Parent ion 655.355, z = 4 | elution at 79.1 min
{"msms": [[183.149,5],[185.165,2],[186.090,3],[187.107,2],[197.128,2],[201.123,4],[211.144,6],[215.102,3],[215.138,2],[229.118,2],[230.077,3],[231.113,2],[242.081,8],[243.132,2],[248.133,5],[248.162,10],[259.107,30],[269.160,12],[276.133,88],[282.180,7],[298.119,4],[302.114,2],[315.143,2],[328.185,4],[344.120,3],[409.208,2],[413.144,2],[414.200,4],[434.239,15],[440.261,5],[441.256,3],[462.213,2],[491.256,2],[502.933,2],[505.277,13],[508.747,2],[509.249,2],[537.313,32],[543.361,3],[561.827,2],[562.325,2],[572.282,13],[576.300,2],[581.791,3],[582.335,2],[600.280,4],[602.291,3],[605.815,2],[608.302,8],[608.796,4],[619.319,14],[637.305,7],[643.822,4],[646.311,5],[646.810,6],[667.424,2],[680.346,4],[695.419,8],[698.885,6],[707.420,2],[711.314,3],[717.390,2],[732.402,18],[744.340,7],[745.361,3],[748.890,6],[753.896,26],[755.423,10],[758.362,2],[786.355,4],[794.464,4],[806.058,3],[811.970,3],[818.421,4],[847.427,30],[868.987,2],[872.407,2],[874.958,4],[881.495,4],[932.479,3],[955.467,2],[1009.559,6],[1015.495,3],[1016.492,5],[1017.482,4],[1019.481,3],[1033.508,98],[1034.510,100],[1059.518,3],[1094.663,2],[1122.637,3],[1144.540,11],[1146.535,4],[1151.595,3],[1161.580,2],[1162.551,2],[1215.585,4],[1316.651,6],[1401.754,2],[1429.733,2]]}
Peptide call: ASRPGLLWQLPLAPVFQPTSHM[Oxidation]R
Confidence: good, 90%
Modified residues: oxidation on M22; Monoisotopic mass: 2617.3951 Da; Backbone bonds with an ion: 11 of 22; Protein match: Folylpolyglutamate synthase, mitochondrial (FPGS, Q05932); Taxon: Homo sapiens; Precursor neutral mass: 2617.391 Da; Stretches of unproven order: A1-G5, P11-L12, P14-V15, P18-R23
Peak annotations: 315.143: y5-H2O^2+, 441.256: b8^2+, 505.277: b9^2+, 561.827: b10^2+, 562.325: b10^2+ M+1, 576.300: y10-CH4SO^2+, 582.335: b6, 608.302: y10^2+, 643.822: y11^2+, 667.424: a7, 680.346: y6-CH4SO, 695.419: b7, 717.390: y18^3+, 744.340: y6, 748.890: y13^2+, 872.407: y7, 881.495: b8, 1009.559: b9, 1019.481: y8, 1122.637: b10, 1151.595: y10-CH4SO, 1215.585: y10
Further peaks fit a co-eluting peptide: FQWDLNAWTK, charge 2, m/z 654.82; its peaks: 248.162: y2, 276.133: b2, 434.239: y3, 462.213: b3, 619.319: y5, 732.402: y6, 847.427: y7, 1033.508: y8

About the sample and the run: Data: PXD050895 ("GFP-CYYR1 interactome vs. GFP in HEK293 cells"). Sampled organism(s): Homo sapiens. Sample conditions: strain: HEK293; material: cell lysate; extract: GFP-Trap affinity pull-down. The proteins had been digested by trypsin. Fragmentation by HCD; spectra measured on Q Exactive HF-X.